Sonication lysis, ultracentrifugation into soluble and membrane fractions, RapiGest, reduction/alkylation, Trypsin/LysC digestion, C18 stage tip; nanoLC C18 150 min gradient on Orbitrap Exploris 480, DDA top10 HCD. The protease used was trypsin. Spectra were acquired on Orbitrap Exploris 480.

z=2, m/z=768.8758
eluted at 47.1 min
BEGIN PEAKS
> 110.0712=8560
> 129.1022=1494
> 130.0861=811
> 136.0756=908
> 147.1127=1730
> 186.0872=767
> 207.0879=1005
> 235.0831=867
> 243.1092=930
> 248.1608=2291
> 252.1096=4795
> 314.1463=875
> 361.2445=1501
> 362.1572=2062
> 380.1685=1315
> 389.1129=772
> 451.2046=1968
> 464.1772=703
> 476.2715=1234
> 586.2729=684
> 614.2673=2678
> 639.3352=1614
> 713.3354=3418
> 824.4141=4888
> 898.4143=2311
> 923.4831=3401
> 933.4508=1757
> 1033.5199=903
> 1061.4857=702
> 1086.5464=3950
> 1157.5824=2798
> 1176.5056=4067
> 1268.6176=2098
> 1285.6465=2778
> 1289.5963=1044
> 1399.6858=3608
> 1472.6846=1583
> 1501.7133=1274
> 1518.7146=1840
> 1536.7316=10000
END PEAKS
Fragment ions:
mz,ion
110.0712,imm H
129.1022,y1-H2O
130.0861,y1-NH3
136.0756,imm Y
147.1127,y1
186.0872,int(GQ)
235.0831,b2-NH3
243.1092,int(NQ)
248.1608,y2
252.1096,b2
314.1463,int(NQA)
361.2445,y3
362.1572,b3-H2O
380.1685,b3
451.2046,b4
464.1772,int(GQYD)
476.2715,y4
586.2729,a5
614.2673,b5
639.3352,y5
713.3354,b6
824.4141,y7
898.4143,b8
923.4831,y8
1061.4857,b9
1086.5464,y9
1157.5824,y10
1176.5056,b10
1268.6176,y11-NH3
1285.6465,y11
1289.5963,b11
1399.6858,y12
Peptide matches: {"HNQAYVGQYDLTK": 0.99}
Modifications: none; Formula: C68H101N19O22; Theoretical neutral mass: 1535.7369 Da; Error: +0.1 ppm; Share of listed intensity explained: 79%; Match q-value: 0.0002; Measured neutral mass: 1535.737 Da